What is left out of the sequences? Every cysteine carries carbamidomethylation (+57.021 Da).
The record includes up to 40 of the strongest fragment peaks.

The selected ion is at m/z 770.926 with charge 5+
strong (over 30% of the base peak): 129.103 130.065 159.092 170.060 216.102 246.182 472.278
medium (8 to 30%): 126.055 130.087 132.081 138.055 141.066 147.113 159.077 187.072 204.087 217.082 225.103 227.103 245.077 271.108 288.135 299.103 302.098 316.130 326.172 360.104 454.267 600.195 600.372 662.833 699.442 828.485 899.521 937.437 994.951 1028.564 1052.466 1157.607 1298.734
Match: WEGEDEDEDVKDNWDDDDDENKEEAEVKPEVK, probability 90%
PTMs: none | Theoretical neutral mass: 3849.5773 Da | Intensity explained: 69% | Cleavages seen: 13 of 31 | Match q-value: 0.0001 | Observed mass: 3849.594 Da | Order not fixed by the main ion series: W1-E2, G3-W14, D17-K22, P29-E30
Identified fragments:
ion	m/z
y1 +K	147.11
y2 +V	246.18
y4 +PE	472.28
y5 +K	600.37
y6 +V	699.44
y7 +E	828.49
y8 +A	899.52
y9 +E	1028.56
y10 +E	1157.61
y16^2	937.44
y17^2 +D	994.95
y18^2 +D	1052.47
b2 +WE	316.13
y1-18	129.10
y1-17	130.09
y4-18	454.27
a2	288.14
EG-28 internal	159.08
EG internal	187.07
ED-28 internal	217.08
PE internal	227.10
ED internal	245.08
GED internal	302.10
PEV internal	326.17
DED internal	360.10
W immonium	159.09

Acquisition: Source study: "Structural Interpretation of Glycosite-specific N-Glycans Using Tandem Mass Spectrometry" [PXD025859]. Sample details: organism: Mus musculus; material: brain; treatment: hexosaminidase. The digesting enzyme was trypsin. MS instrument: Orbitrap Fusion Lumos | fragmentation: HCD.